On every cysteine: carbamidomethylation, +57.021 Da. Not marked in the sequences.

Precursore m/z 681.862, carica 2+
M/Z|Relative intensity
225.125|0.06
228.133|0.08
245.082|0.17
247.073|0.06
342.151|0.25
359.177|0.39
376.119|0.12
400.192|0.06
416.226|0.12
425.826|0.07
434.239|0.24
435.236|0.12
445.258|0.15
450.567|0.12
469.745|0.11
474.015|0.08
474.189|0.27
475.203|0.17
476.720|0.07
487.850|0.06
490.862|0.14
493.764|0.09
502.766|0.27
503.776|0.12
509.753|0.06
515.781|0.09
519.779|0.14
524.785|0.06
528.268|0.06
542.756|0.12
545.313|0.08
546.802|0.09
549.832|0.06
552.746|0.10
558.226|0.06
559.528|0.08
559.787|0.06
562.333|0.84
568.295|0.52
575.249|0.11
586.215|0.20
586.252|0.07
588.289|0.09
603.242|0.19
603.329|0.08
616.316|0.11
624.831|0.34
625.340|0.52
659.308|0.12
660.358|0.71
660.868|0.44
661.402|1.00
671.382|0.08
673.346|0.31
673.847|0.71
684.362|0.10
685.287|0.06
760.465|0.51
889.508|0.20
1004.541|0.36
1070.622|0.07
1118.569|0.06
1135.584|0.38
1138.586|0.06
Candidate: [Carbamyl]-ALMDEVVKATSR
How sure: likely, 80%
Neutral mass: 1361.709 Da
Matched peaks:
mz,ion
228.133,b2
247.073,int MD
359.177,b3
376.119,int MDE
416.226,y4-H2O
434.239,y4
445.258,y8++
493.764,y9-H2O++
502.766,y9++
545.313,y5-NH3
559.787,y10-NH3++
562.333,y5
568.295,y10++
575.249,a5
603.242,b5
616.316,y11-NH3++
624.831,y11++
661.402,y6
673.346,precursor-NH3++
760.465,y7
889.508,y8
1004.541,y9
1118.569,y10-NH3
1135.584,y10

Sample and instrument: The specimen is from Ovis aries. Proteins were subjected to digestion with trypsin. The experiment used timsTOF Pro as its mass spectrometer.